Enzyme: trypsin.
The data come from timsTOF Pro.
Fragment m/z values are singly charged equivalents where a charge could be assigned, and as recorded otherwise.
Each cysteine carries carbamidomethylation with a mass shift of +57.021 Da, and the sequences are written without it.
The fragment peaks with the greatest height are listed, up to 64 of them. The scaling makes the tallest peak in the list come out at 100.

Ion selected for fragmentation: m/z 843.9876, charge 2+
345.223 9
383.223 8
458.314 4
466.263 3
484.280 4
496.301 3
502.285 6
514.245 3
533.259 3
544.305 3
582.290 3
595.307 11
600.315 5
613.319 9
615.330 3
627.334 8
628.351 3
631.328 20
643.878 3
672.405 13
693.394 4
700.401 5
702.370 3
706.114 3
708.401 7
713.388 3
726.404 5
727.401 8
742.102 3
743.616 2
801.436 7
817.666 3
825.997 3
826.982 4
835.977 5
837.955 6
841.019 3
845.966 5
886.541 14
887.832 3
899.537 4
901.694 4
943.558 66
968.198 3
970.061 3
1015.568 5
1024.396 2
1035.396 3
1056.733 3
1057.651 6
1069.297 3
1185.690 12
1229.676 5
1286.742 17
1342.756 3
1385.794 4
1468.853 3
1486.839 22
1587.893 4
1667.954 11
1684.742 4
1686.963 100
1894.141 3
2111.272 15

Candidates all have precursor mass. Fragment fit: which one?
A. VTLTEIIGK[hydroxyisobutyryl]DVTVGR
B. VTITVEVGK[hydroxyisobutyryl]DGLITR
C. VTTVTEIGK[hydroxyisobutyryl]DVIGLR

C, which is VTTVTEIGK[hydroxyisobutyryl]DVIGLR.

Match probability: 90%
Peak identities: 345.223 -> y3, 383.223 -> b4-H2O, 458.314 -> y4, 484.280 -> b5-H2O, 502.285 -> b5, 613.319 -> b6-H2O, 615.330 -> b11(2+), 631.328 -> b6, 643.878 -> y11(2+), 672.405 -> y6, 693.394 -> y12(2+), 700.401 -> b13(2+), 726.404 -> b7-H2O, 801.436 -> b8, 886.541 -> y7, 943.558 -> y8, 1015.568 -> b9, 1185.690 -> y10, 1229.676 -> b11, 1286.742 -> y11, 1342.756 -> b12, 1385.794 -> y12, 1468.853 -> y13-H2O, 1486.839 -> y13, 1587.893 -> y14, 1686.963 -> p